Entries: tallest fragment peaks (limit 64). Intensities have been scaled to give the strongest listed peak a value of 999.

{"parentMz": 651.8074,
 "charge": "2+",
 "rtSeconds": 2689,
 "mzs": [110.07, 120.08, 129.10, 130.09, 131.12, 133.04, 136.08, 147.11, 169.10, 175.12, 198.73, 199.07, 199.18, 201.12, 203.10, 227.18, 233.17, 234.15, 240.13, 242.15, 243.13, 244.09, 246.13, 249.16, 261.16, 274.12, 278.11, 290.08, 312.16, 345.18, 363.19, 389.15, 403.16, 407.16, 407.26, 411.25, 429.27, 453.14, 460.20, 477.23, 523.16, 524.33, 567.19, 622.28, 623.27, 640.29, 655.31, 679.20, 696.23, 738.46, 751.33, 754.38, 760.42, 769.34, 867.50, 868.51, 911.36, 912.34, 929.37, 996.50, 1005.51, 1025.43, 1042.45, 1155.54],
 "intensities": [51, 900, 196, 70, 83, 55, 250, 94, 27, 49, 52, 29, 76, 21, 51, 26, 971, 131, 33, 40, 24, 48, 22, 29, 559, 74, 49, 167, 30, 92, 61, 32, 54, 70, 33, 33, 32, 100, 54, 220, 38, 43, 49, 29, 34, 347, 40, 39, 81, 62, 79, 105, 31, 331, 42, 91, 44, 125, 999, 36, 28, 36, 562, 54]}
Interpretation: FLIC[+57.0215]EYNESK (prob. 0.99)
Molecular formula: C58H87N13O19S
Theoretical neutral mass: 1301.5962 Da
Error: +3.1 ppm
Bonds covered: 9 of 9
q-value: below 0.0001
Protein: Cof-like hydrolase (FUT82_11570, A0A0B7GVP6)
Precursor neutral mass: 1301.600 Da
Annotated peaks: 929.37 y7, 233.17 a2, 120.08 immonium F, 1042.45 y8, 261.16 b2, 640.29 y5, 769.34 y6, 136.08 immonium Y, 477.23 y4, 129.10 y1-H2O, 290.08 internal-C[+57.0215]E, 234.15 y2, 912.34 y7-NH3, 453.14 internal-C[+57.0215]EY, 147.11 y1, 345.18 y3-H2O, 751.33 y6-H2O, 199.18 internal-LI-CO, 274.12 internal-IC[+57.0215], 407.16 internal-EYN, 130.09 y1-NH3, 363.19 y3, 133.04 immonium C(cam), 460.20 y4-NH3, 1155.54 y9, 403.16 internal-IC[+57.0215]E, 567.19 internal-C[+57.0215]EYN, 278.11 internal-YN, 244.09 internal-NE, 911.36 y7-H2O, 1025.43 y8-NH3, 623.27 y5-NH3, 389.15 internal-EYN-H2O, 622.28 y5-H2O, 227.18 internal-LI, 246.13 internal-IC[+57.0215]-CO
Likely interfering peptide: LQKPAAC[+57.0215]NSIETLLVHR/3 at m/z 650.69, with 175.12 y1, 242.15 b2, 411.25 y3, 524.33 y4, 738.46 y6, 867.50 y7

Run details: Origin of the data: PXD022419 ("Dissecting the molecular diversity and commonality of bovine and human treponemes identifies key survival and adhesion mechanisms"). Sample details: organism: Treponema phagedenis; material: cell pellet. Proteolysis was carried out with trypsin. These spectra were measured on Q Exactive.